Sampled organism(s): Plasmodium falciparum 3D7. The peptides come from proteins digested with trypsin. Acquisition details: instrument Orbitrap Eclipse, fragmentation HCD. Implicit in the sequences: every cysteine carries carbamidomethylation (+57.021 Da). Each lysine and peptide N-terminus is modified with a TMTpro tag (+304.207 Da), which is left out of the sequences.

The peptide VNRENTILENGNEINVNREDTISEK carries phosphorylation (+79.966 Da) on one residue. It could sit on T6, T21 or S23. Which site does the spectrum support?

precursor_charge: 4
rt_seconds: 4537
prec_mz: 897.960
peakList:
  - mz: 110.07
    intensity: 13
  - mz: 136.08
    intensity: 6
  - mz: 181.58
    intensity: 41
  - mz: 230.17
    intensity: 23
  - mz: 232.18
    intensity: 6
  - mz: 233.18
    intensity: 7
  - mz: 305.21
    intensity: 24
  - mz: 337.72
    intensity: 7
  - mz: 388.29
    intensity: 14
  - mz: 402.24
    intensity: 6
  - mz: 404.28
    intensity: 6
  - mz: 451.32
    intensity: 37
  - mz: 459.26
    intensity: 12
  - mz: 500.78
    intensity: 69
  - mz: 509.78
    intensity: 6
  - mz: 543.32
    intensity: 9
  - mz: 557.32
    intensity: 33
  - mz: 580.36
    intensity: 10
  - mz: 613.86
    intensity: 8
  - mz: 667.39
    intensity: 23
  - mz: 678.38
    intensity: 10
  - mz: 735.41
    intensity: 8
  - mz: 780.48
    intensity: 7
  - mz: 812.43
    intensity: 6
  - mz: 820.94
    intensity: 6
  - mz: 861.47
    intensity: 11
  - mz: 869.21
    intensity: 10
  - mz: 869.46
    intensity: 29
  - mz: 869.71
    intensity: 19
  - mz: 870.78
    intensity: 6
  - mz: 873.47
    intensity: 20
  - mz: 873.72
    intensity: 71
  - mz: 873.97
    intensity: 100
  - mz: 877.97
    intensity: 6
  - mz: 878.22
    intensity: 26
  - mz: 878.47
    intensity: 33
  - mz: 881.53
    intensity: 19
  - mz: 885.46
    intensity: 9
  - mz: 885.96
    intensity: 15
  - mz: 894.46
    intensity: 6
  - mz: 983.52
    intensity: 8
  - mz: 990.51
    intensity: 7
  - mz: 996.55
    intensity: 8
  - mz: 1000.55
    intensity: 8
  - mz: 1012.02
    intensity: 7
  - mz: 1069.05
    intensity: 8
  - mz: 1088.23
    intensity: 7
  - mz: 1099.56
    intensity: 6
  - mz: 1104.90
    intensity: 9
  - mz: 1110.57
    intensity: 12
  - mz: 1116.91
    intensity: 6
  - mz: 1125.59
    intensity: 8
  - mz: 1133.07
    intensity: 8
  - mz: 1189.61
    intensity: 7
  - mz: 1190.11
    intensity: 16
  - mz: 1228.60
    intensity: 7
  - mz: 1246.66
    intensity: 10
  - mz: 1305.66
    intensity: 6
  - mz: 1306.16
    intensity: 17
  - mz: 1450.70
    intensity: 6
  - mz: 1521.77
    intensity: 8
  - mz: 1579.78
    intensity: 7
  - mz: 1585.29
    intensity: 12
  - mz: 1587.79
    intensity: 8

The modification is on T6: VNRENT(ph)ILENGNEINVNREDTISEK. Placement on T6 fits y12^2 at 861.47, y5 at 881.53 and y17^2 at 1133.07; placement on T21 does not. Supporting ion data: y3 at 667.39, y12^2 at 861.47 and y5 at 881.53. Fit: T6, not S23.

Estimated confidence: 0.99
Fragment annotation: 305.21 [cleaved tag], 337.72 [b3^2], 402.24 [b4^2], 404.28 [b1], 451.32 [y1], 459.26 [b5^2], 500.78 [b6-H3PO4^2], 557.32 [b7-H3PO4^2], 580.36 [y2], 613.86 [b8-H3PO4^2], 667.39 [y3], 678.38 [b9-H3PO4^2], 735.41 [b10-H3PO4^2], 780.48 [y4], 820.94 [b12-H3PO4^2], 861.47 [y12^2], 873.47 [prec-H3PO4^4], 873.72 [prec-H3PO4^4 13C], 873.97 [prec-H3PO4^4 13C2], 881.53 [y5], 885.46 [b13-H3PO4^2], 885.96 [b13-H3PO4^2 13C], 996.55 [y6], 1000.55 [b6-H3PO4], 1125.59 [y7], 1133.07 [y17^2], 1189.61 [y18^2], 1190.11 [y18^2 13C], 1305.66 [b20-H3PO4^2], 1306.16 [b20-H3PO4^2 13C]